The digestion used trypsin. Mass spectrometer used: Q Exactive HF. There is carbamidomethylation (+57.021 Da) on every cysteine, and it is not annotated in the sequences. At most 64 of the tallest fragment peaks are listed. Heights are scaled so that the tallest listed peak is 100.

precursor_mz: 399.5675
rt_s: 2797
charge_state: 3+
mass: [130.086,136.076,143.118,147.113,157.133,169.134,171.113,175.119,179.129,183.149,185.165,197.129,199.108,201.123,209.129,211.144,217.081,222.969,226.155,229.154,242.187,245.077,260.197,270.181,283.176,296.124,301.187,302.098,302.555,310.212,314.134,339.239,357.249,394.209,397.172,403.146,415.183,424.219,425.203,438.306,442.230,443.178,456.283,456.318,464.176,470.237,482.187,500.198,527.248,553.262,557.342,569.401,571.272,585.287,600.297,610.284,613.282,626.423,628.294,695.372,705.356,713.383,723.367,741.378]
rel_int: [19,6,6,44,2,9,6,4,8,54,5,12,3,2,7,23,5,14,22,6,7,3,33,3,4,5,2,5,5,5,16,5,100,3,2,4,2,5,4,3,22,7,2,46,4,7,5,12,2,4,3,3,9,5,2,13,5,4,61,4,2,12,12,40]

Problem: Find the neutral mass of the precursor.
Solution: 1195.681 Da, which is the difference m/z − 1.00728 multiplied by 3.

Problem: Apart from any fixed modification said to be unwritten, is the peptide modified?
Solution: No modification to report.

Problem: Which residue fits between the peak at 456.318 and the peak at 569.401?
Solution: The distance between the peaks is 113.083, which fits the residue mass of leucine or isoleucine (L/I), 113.084.

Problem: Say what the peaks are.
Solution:
147.113	y1
260.197	y2
357.249	y3
179.129	y3(2+)
456.318	y4
569.401	y5
626.423	y6
226.155	b2
442.230	b4
571.272	b5
628.294	b6
741.378	b7
130.086	y1-17
242.187	y2-18
339.239	y3-18
438.306	y4-18
209.129	b2-17
424.219	b4-18
425.203	b4-17
553.262	b5-18
610.284	b6-18
723.367	b7-18
600.297	a6
713.383	a7
143.118	internal GI-28
169.134	internal VP-28
171.113	internal GI
183.149	internal PL-28
197.129	internal VP
199.108	internal PT
211.144	internal PL
217.081	internal TD
245.077	internal DE
270.181	internal GIV
296.124	internal PTD-18
302.098	internal DEG
310.212	internal IVP
314.134	internal PTD
403.146	internal TDEG
415.183	internal DEGI
443.178	internal PTDE
500.198	internal PTDEG
613.282	internal PTDEGI

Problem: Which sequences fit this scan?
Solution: {"KPTDEGIVPLK": 0.99}

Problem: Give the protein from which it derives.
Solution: Aspartic proteinase (KK1_038676, A0A151RBZ6), residues 68 to 78.

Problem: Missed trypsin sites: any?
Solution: No, none.